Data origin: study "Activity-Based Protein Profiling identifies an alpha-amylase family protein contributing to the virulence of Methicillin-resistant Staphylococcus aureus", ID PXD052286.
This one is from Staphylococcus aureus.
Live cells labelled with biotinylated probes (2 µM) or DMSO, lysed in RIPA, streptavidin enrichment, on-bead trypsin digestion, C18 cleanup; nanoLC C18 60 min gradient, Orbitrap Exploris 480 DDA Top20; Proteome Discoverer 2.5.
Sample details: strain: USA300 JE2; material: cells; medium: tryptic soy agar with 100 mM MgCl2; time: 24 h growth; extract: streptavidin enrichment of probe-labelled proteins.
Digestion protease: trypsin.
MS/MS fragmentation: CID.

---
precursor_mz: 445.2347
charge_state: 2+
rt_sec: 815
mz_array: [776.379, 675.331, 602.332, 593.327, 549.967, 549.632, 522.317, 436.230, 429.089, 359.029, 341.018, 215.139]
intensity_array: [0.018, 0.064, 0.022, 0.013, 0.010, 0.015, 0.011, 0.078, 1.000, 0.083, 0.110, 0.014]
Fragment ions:
675.331 y6
776.379 y7
215.139 b2
436.230 precursor-H2O++
Candidates:
* LTENGLDK (prob. 90%)
Molecular formula: C37H64N10O15
Mass error: -0.5 ppm
Explained intensity: 12%
Cleavages seen: 2 of 7
Source protein: Putative aldehyde dehydrogenase AldA (aldA, Q99X54)
Location: 362-369
Neutral mass: 888.455 Da